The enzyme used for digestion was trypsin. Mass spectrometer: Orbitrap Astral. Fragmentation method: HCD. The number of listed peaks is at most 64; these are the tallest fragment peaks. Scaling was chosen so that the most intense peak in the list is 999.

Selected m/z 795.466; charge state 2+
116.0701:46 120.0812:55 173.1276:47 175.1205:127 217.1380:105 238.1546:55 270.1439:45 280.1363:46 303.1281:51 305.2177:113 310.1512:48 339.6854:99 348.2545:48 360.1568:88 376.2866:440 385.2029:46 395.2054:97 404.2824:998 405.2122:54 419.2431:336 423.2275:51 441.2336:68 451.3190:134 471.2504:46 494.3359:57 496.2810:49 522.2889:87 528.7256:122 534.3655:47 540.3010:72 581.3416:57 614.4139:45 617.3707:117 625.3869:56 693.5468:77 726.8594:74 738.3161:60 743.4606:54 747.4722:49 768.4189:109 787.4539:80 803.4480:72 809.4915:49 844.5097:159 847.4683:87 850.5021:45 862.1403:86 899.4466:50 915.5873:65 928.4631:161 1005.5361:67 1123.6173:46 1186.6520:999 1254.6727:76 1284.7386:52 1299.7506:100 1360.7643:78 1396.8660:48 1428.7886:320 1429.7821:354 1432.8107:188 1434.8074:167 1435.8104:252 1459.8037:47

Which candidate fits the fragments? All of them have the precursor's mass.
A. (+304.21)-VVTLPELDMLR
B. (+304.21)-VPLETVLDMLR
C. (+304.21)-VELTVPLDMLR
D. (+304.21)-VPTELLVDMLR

Best fit: B
Counting the matched b and y ions gives 4 for A, 8 for B, 4 for C and 5 for D.

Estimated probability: 99%
Interpreted peaks:
y1 175.1205
y3 419.2431
y7 847.4683
y10 1186.6520
b1 404.2824
b3 614.4139
b4 743.4606
b5 844.5097
a1 376.2866
internal LDM 360.1568
internal PLET 441.2336
internal PLETV 540.3010